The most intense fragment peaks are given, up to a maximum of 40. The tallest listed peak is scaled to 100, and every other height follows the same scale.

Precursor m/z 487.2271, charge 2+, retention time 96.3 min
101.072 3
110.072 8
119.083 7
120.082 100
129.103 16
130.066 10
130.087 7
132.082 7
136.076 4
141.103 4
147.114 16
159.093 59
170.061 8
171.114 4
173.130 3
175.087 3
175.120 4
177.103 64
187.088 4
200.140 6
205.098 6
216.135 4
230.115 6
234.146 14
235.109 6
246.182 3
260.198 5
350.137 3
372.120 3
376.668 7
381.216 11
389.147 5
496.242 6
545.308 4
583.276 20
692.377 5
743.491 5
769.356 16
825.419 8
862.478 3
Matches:
#1 GFWSDFSK 0.99
Modified residues: none
Matched intensity: 76%
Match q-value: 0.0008
Observed mass: 972.440 Da
Order not shown by the fragments: G1-F2
What each peak is: 147.11: y1 | 234.15: y2 | 381.22: y3 | 496.24: y4 | 583.28: y5 | 769.36: y6 | 205.10: b2 | 129.10: y1-H2O | 130.09: y1-NH3 | 216.14: y2-H2O | 376.67: y6-NH3++ | 187.09: b2-H2O | 177.10: a2 | 235.11: internal FS | 350.14: internal SDF | 389.15: internal WSD | 120.08: imm. F | 159.09: imm. W

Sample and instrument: The sample originates from Candida albicans. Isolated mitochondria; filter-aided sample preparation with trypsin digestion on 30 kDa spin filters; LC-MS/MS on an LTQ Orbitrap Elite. Sample details: material: isolated mitochondria; extract: FASP trypsin digest. Proteins were proteolysed with trypsin. Measured on LTQ Orbitrap Elite (HCD).